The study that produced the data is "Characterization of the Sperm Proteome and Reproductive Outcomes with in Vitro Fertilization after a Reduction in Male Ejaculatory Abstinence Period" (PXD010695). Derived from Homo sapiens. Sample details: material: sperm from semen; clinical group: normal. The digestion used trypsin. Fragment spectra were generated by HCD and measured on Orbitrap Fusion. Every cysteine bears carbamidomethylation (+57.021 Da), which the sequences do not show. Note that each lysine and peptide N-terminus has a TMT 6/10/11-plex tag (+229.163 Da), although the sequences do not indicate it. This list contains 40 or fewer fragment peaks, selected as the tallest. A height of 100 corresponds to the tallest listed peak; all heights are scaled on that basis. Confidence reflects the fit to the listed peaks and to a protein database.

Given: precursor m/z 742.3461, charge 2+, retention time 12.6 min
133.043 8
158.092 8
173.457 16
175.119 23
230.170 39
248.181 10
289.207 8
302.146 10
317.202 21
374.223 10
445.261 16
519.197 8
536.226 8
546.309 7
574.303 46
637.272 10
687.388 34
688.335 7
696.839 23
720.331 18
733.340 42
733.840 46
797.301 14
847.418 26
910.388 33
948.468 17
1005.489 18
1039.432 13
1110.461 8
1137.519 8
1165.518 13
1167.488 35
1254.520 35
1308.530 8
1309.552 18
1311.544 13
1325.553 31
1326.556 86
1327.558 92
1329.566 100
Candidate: SGAELCTGCGSR
Match confidence: 99%
Mods: only the fixed ones | Theoretical neutral mass: 1482.6758 Da | Error: +1.2 ppm | Protein: Transcription factor A, mitochondrial (TFAM, Q00059) | Protein positions: 17-28 | Organism: Homo sapiens | Observed mass: 1482.678 Da
Matched peaks: 133.04 [Imm-C(cam)], 158.09 [y1-NH3], 175.12 [y1], 230.17 [whole tag], 289.21 [a1], 302.15 [y3-NH3], 317.20 [b1], 374.22 [b2], 445.26 [b3], 519.20 [y5-NH3], 536.23 [y5], 546.31 [a4], 574.30 [b4], 637.27 [y6], 687.39 [b5], 733.34 [parent-H2O++], 733.84 [parent-H2O++ isotope], 797.30 [y7], 847.42 [b6], 910.39 [y8], 948.47 [b7], 1005.49 [b8], 1039.43 [y9], 1110.46 [y10], 1137.52 [a9], 1165.52 [b9], 1167.49 [y11]